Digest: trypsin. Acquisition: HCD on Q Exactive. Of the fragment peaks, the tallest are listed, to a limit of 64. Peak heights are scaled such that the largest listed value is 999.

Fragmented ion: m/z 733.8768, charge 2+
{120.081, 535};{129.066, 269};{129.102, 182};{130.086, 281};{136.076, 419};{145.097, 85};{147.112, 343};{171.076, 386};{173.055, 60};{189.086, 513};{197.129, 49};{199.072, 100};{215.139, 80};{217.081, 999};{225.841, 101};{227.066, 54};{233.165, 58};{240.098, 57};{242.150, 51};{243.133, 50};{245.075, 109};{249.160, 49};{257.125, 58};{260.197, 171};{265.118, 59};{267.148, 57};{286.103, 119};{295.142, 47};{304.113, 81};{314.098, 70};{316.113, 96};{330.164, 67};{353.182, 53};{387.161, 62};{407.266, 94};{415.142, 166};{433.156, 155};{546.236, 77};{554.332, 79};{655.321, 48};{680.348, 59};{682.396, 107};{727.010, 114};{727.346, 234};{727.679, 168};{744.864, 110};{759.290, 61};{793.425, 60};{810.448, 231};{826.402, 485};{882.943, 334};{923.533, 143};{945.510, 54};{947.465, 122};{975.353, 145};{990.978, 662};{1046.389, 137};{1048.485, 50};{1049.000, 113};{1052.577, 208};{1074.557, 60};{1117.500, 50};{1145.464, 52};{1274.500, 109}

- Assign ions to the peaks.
  120.081  imm. F
129.102  y1-18
130.086  y1-17
147.112  y1
217.081  a2
227.066  b2-18
245.075  b2
260.197  y2
316.113  b3
407.266  y3
554.332  y4
682.396  y5
793.425  y6-17
810.448  y6
923.533  y7
1052.577  y8

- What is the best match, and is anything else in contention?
  EDAVELQQFFIK
Reliability: confident

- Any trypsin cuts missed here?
  It has none.

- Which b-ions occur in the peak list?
  b2 and b3.